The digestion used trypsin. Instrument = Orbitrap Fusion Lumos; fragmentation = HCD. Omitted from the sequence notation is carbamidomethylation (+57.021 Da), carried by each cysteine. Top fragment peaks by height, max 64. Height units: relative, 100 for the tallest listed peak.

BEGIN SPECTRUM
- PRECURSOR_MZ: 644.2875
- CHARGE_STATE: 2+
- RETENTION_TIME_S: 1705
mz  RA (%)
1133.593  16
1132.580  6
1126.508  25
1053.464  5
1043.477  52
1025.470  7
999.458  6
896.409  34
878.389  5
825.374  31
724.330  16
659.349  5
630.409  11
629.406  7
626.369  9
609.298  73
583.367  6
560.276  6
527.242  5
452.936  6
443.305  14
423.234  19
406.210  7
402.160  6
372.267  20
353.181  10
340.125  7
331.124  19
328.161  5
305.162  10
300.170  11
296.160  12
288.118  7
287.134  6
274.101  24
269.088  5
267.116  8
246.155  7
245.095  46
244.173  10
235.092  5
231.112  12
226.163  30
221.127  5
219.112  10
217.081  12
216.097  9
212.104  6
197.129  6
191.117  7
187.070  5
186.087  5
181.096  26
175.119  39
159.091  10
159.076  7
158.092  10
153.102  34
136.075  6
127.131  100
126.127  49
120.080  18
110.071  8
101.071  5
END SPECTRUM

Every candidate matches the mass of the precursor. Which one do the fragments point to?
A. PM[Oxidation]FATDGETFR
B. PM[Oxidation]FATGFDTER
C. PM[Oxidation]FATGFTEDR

A.

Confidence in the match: 99%
Annotated peaks:
ion	m/z
immonium F	120.080
y(1)-17	158.092
y(1)	175.119
b(2)-64	181.096
b(2)	245.095
internal TDG	274.101
internal ATD	288.118
y(2)-17	305.162
y(3)-17	406.210
y(3)	423.234
y(5)	609.298
y(6)	724.330
y(7)	825.374
y(8)	896.409
y(9)-18	1025.470
y(9)	1043.477
y(10)-64	1126.508